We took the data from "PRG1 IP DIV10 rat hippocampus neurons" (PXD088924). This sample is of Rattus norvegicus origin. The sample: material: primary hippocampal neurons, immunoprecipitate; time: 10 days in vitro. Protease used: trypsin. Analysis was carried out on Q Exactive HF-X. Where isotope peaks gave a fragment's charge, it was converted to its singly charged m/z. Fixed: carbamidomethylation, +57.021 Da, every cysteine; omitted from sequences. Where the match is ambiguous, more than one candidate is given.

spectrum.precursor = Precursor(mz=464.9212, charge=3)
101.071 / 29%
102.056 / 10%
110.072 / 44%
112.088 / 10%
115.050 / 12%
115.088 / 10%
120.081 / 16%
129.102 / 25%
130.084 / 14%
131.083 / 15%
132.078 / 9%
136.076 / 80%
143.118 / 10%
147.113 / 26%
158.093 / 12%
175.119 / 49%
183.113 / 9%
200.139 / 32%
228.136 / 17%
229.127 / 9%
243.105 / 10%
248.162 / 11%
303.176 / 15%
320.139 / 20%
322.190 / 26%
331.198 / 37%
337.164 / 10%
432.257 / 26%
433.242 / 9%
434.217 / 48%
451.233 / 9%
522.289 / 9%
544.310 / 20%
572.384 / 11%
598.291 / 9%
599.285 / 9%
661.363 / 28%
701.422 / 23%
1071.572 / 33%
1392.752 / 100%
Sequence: YRQQRPLEFR
Estimated confidence: 0.90
Calculated monoisotopic mass: 1391.7422 Da | Share of listed intensity explained: 45% | Bonds covered: 4 of 9
Labelled peaks:
  1392.752 p
  136.076 imm(Y)
  175.119 y1
  1071.572 b8
  101.071 imm(Q)
  661.363 y5
  322.190 y2
  120.081 imm(F)
  158.093 y1-NH3
  112.088 imm(R-NH3)
  102.056 imm(E)
  451.233 y3